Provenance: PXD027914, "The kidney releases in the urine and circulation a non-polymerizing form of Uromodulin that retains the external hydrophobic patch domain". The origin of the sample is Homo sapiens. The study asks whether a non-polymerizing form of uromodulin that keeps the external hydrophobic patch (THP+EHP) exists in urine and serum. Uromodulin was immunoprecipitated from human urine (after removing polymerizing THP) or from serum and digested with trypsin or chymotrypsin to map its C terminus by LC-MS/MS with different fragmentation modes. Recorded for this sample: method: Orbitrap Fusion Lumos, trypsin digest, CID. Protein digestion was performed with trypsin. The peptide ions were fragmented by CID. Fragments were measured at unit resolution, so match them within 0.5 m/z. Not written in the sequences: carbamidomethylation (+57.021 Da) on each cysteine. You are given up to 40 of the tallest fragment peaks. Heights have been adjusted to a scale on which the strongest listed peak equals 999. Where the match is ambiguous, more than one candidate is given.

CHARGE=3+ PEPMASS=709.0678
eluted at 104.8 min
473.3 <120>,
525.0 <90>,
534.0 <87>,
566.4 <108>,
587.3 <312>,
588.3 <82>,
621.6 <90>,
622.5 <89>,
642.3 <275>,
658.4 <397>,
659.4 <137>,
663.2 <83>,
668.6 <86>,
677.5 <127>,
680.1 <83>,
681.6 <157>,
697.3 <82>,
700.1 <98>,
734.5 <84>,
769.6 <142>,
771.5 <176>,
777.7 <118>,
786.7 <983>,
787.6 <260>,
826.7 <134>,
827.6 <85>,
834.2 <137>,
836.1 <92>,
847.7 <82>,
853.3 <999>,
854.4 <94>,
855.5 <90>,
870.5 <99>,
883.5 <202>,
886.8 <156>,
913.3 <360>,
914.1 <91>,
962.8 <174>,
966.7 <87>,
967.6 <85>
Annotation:
473.3,y4
534.0,y10++
587.3,y5
588.3,y5 isotope
658.4,y6
659.4,y6 isotope
677.5,b13++
769.6,b15++
771.5,y7
777.7,y14++
826.7,b16++
870.5,y8
913.3,y17++
Likeliest peptide: VTVN[Deamidated]GVDMKLPVVLANGQIR selected as M+1 (fairly confident, 90%)
Mods: deamidation on N4
Elemental formula: C93H162N26O28S
Share of listed intensity explained: 32%
Bonds covered: 8 of 19
Organism: Homo sapiens
Measured neutral mass: 2124.182 Da (M+1 peak)
Residues the ladder does not order: V1-V3, N4-V6, D7-L10, P11-V12, G17-R20